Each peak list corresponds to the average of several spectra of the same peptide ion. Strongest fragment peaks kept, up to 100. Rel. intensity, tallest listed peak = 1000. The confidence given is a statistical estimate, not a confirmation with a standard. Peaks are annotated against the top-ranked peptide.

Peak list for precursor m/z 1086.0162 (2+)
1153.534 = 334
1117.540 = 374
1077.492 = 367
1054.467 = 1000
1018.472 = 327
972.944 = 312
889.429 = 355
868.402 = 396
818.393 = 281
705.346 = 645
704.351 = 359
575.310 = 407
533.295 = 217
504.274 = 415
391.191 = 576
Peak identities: 1054.467: y10 | 705.346: y7 | 391.191: b3 | 504.274: b4 | 575.310: b5 | 868.402: y8 | 1117.540: b10 | 1077.492: precursor-NH3 2+ | 704.351: b6 | 889.429: b8 | 1153.534: y11 | 1018.472: b9 | 818.393: b7 | 533.295: y5
Match: NLYIAENAEVGEYGDGTVTR
Reliability: 0.99
Explained intensity: 95%
Order taken from the database: N1-Y3, G11-E12, G14-D15, G16-R20

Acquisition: The sample was prepared from Zea mays. For these spectra the fragmentation method was CID.